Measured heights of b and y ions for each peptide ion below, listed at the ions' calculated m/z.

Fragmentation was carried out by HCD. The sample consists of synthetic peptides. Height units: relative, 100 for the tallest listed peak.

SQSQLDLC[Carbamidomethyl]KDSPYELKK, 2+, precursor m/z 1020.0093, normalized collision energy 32
[147.113:13.8] (y1);
[216.098:100.0] (b2);
[275.208:42.6] (y2);
[303.130:14.3] (b3);
[388.292:25.9] (y3);
[431.188:17.5] (b4);
[517.334:11.2] (y4);
[544.273:14.6] (b5);
[659.299:18.2] (b6);
[680.398:4.1] (y5);
[748.377:3.4] (y12(2+));
[772.384:8.4] (b7);
[777.451:27.7] (y6);
[804.919:9.1] (y13(2+));
[826.367:4.8] (b14(2+));
[864.483:43.5] (y7);
[868.948:4.2] (y14(2+));
[912.464:31.5] (y15(2+));
[932.414:7.8] (b8);
[979.509:16.8] (y8);
[1107.604:18.9] (y9);
[1175.536:24.1] (b10);
[1262.568:16.2] (b11);
[1267.635:27.5] (y10);
[1380.719:22.6] (y11);
[1495.746:33.3] (y12);
[1608.830:13.0] (y13);
[1651.727:10.5] (b14);
[1764.811:4.8] (b15);
[1823.921:4.8] (y15)

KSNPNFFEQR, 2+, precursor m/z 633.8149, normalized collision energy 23
[175.119:13.1] (y1);
[216.134:18.8] (b2);
[303.178:77.4] (y2);
[330.177:45.8] (b3);
[432.220:11.0] (y3);
[469.230:27.7] (y7(2+));
[526.251:28.0] (y8(2+));
[541.273:4.2] (b5);
[569.767:6.7] (y9(2+));
[579.289:20.0] (y4);
[688.341:6.9] (b6);
[726.357:13.3] (y5);
[835.410:3.7] (b7);
[840.400:8.3] (y6);
[937.453:100.0] (y7);
[964.452:35.8] (b8);
[1051.496:33.4] (y8);
[1092.511:5.2] (b9);
[1138.528:81.8] (y9)

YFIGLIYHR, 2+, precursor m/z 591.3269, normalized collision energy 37
[175.119:26.7] (y1);
[294.666:1.9] (y4(2+));
[311.139:31.1] (b2);
[312.178:7.6] (y2);
[351.208:3.4] (y5(2+));
[379.719:3.8] (y6(2+));
[424.223:0.6] (b3);
[436.261:1.8] (y7(2+));
[475.241:22.9] (y3);
[481.245:3.1] (b4);
[588.325:30.0] (y4);
[701.409:14.0] (y5);
[758.431:100.0] (y6);
[871.515:66.4] (y7);
[1018.583:8.2] (y8)

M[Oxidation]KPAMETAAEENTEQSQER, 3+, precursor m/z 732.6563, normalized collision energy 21
[304.162:26.0] (y2);
[438.701:22.0] (b8(2+));
[496.226:28.4] (y8(2+));
[519.252:63.1] (y4);
[538.741:27.0] (b10(2+));
[647.311:62.3] (y5);
[660.284:32.3] (b12(2+));
[660.787:21.9] (y11(2+));
[710.808:69.6] (b13(2+));
[776.353:100.0] (y6);
[876.395:21.6] (b8);
[877.401:63.3] (y7);
[947.432:42.6] (b9);
[960.916:30.3] (y17(2+));
[991.444:55.3] (y8);
[1076.475:33.0] (b10);
[1120.487:23.9] (y9);
[1205.518:23.8] (b11)

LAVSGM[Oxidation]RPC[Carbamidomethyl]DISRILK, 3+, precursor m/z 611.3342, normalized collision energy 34
[147.113:10.3] (y1);
[185.128:71.4] (b2);
[260.197:2.8] (y2);
[284.197:4.8] (b3);
[365.253:1.0] (y6(2+));
[371.229:1.4] (b4);
[373.281:1.3] (y3);
[529.382:0.9] (y4);
[551.308:1.5] (y9(2+));
[616.414:2.6] (y5);
[629.358:3.7] (y10(2+));
[702.876:3.5] (y11(2+));
[729.498:18.3] (y6);
[730.361:1.3] (b13(2+));
[731.387:25.9] (b7);
[774.903:100.0] (y13(2+));
[786.903:1.9] (b14(2+));
[824.437:56.5] (y14(2+));
[843.445:1.2] (b15(2+));
[844.525:1.2] (y7);
[859.956:34.0] (y15(2+));
[1101.609:9.0] (y9)

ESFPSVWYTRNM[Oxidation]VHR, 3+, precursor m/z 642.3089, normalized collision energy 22
[175.119:2.2] (y1);
[217.082:6.3] (b2);
[364.150:2.0] (b3);
[414.716:1.0] (y6(2+));
[465.240:2.7] (y7(2+));
[546.772:15.6] (y8(2+));
[639.812:42.0] (y9(2+));
[672.325:2.2] (y5);
[689.346:11.5] (y10(2+));
[732.862:20.1] (y11(2+));
[781.388:100.0] (y12(2+));
[833.383:0.7] (b7);
[854.922:12.3] (y13(2+));
[898.438:3.5] (y14(2+))

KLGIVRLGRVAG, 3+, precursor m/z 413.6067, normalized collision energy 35
[147.076:1.8] (y2);
[242.186:0.7] (b2);
[246.145:0.5] (y3);
[286.679:0.2] (y6(2+));
[364.730:0.5] (y7(2+));
[412.292:0.5] (b4);
[414.264:2.1] (y8(2+));
[459.267:2.6] (y5);
[470.806:2.5] (y9(2+));
[497.338:0.2] (b9(2+));
[499.317:68.6] (y10(2+));
[555.859:100.0] (y11(2+));
[572.352:4.3] (y6)

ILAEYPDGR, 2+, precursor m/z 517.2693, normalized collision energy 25
[175.119:0.2] (y1);
[222.614:0.6] (y4(2+));
[227.175:49.9] (b2);
[232.140:9.6] (y2);
[298.213:10.6] (b3);
[304.145:2.1] (y5(2+));
[347.167:0.8] (y3);
[368.667:0.4] (y6(2+));
[404.185:3.3] (y7(2+));
[427.255:6.3] (b4);
[444.220:25.4] (y4);
[460.727:6.3] (y8(2+));
[590.318:2.7] (b5);
[607.283:25.9] (y5);
[687.371:0.1] (b6);
[736.326:20.4] (y6);
[802.398:0.4] (b7);
[807.363:100.0] (y7);
[920.447:10.1] (y8)

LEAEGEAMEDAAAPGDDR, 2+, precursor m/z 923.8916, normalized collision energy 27
[175.119:3.8] (y1);
[243.134:10.1] (b2);
[290.146:7.9] (y2);
[314.171:7.8] (b3);
[405.173:0.8] (y3);
[443.214:6.2] (b4);
[462.194:3.3] (y4);
[500.235:2.3] (b5);
[559.247:100.0] (y5);
[629.278:7.4] (b6);
[630.284:36.1] (y6);
[700.315:9.6] (b7);
[701.321:16.2] (y7);
[702.788:0.6] (y14(2+));
[767.310:1.7] (y15(2+));
[772.358:11.0] (y8);
[802.828:4.7] (y16(2+));
[831.355:6.0] (b8);
[887.385:15.6] (y9);
[960.398:4.3] (b9);
[1016.428:20.1] (y10);
[1075.425:3.3] (b10);
[1146.462:4.5] (b11);
[1147.468:22.1] (y11);
[1217.499:10.2] (b12);
[1218.505:25.2] (y12);
[1288.536:12.7] (b13);
[1347.548:4.1] (y13);
[1404.570:10.2] (y14);
[1533.612:1.8] (y15);
[1604.649:2.1] (y16)

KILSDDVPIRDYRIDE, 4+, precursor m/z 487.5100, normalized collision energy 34
[148.060:4.1] (y1);
[242.186:1.4] (b2);
[263.087:1.1] (y2);
[279.168:0.1] (b5(2+));
[336.682:0.2] (b6(2+));
[355.270:3.4] (b3);
[376.171:0.2] (y3);
[392.872:10.4] (y9(3+));
[442.302:1.0] (b4);
[483.736:1.2] (y7(2+));
[532.273:0.8] (y4);
[540.278:5.1] (y8(2+));
[557.329:2.9] (b5);
[588.804:100.0] (y9(2+));
[638.338:3.5] (y10(2+));
[672.356:27.4] (b6);
[695.336:4.5] (y5);
[695.852:1.9] (y11(2+));
[771.425:0.9] (b7);
[786.431:0.2] (b13(2+));
[796.881:0.3] (y13(2+));
[810.363:0.9] (y6)

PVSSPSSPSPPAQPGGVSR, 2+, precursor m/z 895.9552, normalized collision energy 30
[175.119:3.2] (y1);
[197.128:21.1] (b2);
[262.151:6.0] (y2);
[284.160:18.2] (b3);
[371.193:23.1] (b4);
[418.241:3.1] (y4);
[468.245:5.5] (b5);
[483.262:24.2] (y10(2+));
[555.277:5.4] (b6);
[572.315:58.7] (y6);
[575.304:8.9] (y12(2+));
[618.820:7.1] (y13(2+));
[642.309:13.0] (b7);
[700.374:9.3] (y7);
[710.863:28.7] (y15(2+));
[754.379:10.8] (y16(2+));
[797.895:4.1] (y17(2+));
[826.394:13.2] (b9);
[868.464:11.9] (y9);
[965.516:64.3] (y10);
[1052.548:10.1] (y11);
[1091.537:3.6] (b12);
[1149.601:100.0] (y12);
[1219.595:9.2] (b13);
[1236.633:18.0] (y13);
[1323.665:10.2] (y14);
[1420.718:59.4] (y15);
[1507.750:9.9] (y16);
[1594.782:16.1] (y17)

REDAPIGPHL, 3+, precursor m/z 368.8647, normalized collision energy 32
[132.102:8.6] (y1);
[269.161:26.4] (y2);
[285.138:1.0] (b5(2+));
[286.151:4.8] (b2);
[317.190:2.6] (y6(2+));
[366.214:12.0] (y3);
[401.178:100.0] (b3);
[423.235:26.2] (y4);
[472.215:86.3] (b4);
[536.319:11.8] (y5);
[569.268:2.5] (b5);
[633.372:4.6] (y6)

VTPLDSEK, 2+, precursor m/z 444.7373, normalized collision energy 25
[147.113:2.2] (y1);
[201.123:27.0] (b2);
[344.679:100.0] (y6(2+));
[363.187:2.8] (y3);
[395.203:7.5] (y7(2+));
[478.214:4.7] (y4);
[591.298:3.8] (y5);
[688.351:83.4] (y6);
[789.399:3.2] (y7)

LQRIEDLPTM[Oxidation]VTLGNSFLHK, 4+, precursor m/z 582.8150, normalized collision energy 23
[147.113:3.0] (y1);
[242.150:2.2] (b2);
[284.172:2.7] (y2);
[320.692:5.9] (b5(2+));
[373.203:1.4] (y6(2+));
[378.206:23.2] (b6(2+));
[397.256:0.9] (y3);
[398.251:0.8] (b3);
[401.714:3.3] (y7(2+));
[434.748:23.2] (b7(2+));
[458.256:4.5] (y8(2+));
[483.274:6.9] (b8(2+));
[487.590:82.4] (y13(3+));
[508.780:6.9] (y9(2+));
[525.285:7.5] (y14(3+));
[533.798:2.8] (b9(2+));
[544.324:2.9] (y4);
[558.314:7.3] (y10(2+));
[607.316:6.6] (b10(2+));
[631.356:2.8] (y5);
[631.832:13.9] (y11(2+));
[640.378:2.7] (b5);
[656.850:2.7] (b11(2+));
[682.356:20.8] (y12(2+));
[696.370:6.8] (y18(3+));
[707.374:4.4] (b12(2+));
[730.882:100.0] (y13(2+));
[739.056:7.8] (y19(3+));
[745.399:3.7] (y6);
[755.405:37.5] (b6);
[787.424:3.2] (y14(2+));
[802.421:15.7] (y7);
[844.937:6.7] (y15(2+));
[868.489:49.7] (b7);
[915.505:6.9] (y8);
[1016.552:4.2] (y9);
[1115.621:0.8] (y10)